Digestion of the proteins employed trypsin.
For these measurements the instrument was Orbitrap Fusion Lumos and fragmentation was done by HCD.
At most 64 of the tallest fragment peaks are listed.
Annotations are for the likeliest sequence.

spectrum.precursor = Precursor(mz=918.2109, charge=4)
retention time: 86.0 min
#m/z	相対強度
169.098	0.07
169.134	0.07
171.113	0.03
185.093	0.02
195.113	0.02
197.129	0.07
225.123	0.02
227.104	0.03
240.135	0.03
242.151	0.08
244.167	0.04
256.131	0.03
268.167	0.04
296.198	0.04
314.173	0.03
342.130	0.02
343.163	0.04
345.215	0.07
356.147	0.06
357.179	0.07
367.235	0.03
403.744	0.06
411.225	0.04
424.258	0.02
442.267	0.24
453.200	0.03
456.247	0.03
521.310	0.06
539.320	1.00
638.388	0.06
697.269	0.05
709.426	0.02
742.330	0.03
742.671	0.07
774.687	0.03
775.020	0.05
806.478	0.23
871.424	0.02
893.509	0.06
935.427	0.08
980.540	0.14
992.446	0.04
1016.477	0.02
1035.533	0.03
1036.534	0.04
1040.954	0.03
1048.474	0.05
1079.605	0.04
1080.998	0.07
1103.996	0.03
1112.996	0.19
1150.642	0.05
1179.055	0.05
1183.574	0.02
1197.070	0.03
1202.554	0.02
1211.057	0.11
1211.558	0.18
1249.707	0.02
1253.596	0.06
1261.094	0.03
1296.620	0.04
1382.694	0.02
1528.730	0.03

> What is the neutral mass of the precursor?
The calculation (m/z − 1.00728) × 4 returns 3668.814 Da.

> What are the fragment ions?
345.215 (y3); 442.267 (y4); 539.320 (y5); 638.388 (y6); 709.426 (y7); 806.478 (y8); 403.744 (y8^2); 893.509 (y9); 980.540 (y10); 1079.605 (y11); 1150.642 (y12); 1249.707 (y13); 242.151 (b2); 357.179 (b3); 456.247 (b4); 1253.596 (b10); 1528.730 (b12); 935.427 (b15^2); 1048.474 (b17^2); 1112.996 (b18^2); 742.330 (b18^3); 774.687 (b19^3); 1211.057 (b20^2); 424.258 (y4-H2O); 521.310 (y5-H2O); 225.123 (b2-NH3); 1103.996 (b18-H2O^2); 1202.554 (b20-NH3^2); 169.098 (int(PA)); 169.134 (int(PV-CO)); 171.113 (int(VA)); 185.093 (int(SP)); 195.113 (int(PP)); 197.129 (int(PV)); 227.104 (int(EP)); 256.131 (int(SPA)); 268.167 (int(PAV)); 296.198 (int(PVV)); 342.130 (int(PDE)); 343.163 (int(QDV)); 356.147 (int(EPE)); 367.235 (int(PVVA)); 453.200 (int(PEEP)); 697.269 (int(PDEPEE)); 742.671 (b18^3 13C); 775.020 (b19^3 13C); 1211.558 (b20^2 13C)

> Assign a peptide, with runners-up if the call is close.
LQDVFEM(+15.99)RFAKM(+15.99)PDEPEEPVVAVSSPAVPPPTK (almost certain, 99%)

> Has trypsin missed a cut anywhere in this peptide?
Missed cleavages: 2; C-terminal to R8 and K11.

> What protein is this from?
Bromodomain-containing protein 4 (BRD4, O60885), residues 446 to 478.

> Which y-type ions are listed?
y3, y4, y5, y6, y7, y8, y9, y10, y11, y12 and y13.

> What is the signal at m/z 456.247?
The ion b4 gives the peak at m/z 456.247; it corresponds to the first 4 residues (LQDV), charge 1+.